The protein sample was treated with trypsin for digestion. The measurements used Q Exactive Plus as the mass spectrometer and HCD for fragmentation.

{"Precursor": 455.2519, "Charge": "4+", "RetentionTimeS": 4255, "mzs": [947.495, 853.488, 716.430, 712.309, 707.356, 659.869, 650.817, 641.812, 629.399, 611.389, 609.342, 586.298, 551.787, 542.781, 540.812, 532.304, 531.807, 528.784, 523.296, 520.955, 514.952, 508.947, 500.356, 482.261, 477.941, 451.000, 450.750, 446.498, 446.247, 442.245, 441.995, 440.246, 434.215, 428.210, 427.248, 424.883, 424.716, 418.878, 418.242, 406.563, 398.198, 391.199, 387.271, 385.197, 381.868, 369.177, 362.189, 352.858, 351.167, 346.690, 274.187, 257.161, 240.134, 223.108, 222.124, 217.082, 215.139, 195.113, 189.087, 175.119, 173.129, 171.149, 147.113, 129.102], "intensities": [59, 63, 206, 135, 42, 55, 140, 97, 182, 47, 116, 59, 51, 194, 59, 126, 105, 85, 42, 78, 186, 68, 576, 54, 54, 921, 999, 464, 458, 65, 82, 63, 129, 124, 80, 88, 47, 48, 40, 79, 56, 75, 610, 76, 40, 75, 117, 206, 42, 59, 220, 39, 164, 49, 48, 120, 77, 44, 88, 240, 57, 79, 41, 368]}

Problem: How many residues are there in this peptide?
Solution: Residues: 15.

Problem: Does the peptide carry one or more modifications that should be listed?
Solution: No, nothing to report.

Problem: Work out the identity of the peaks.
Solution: 450.75 (prec-H2O(4+)); 451.00 (prec-NH3(4+)); 387.27 (y3); 500.36 (y4); 175.12 (y1); 274.19 (y2); 716.43 (y6); 542.78 (b9-H2O(2+)); 629.40 (y5); 240.13 (b2-H2O); 650.82 (b11-H2O(2+)); 532.30 (y9-NH3(2+)); 217.08 (int(SE)); 609.34 (y10(2+)); 531.81 (y9-H2O(2+)); 189.09 (int(SE-CO)); 427.25 (y7(2+)); 406.56 (y10(3+)); 520.96 (y13(3+)); 215.14 (int(LT)); 369.18 (b3-H2O); 440.25 (y11(3+)); 853.49 (y7); 947.50 (b8-H2O); 540.81 (y9(2+)); 586.30 (b10-H2O(2+)); 659.87 (y11(2+)); 482.26 (b4-H2O); 477.94 (y12(3+)); 551.79 (b9(2+)); 611.39 (y5-H2O); 424.72 (b7-H2O(2+)); 707.36 (b12-H2O(2+)); 418.24 (y7-H2O(2+)); 257.16 (y2-NH3)

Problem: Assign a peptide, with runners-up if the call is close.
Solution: EKELTHQVHSEILVR (very high)

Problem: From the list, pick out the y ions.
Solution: y1, y2, y3, y4, y5, y6, y7, y9, y10, y11, y12 and y13.

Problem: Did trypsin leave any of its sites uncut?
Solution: The enzyme failed to cut after K2, giving a count of 1.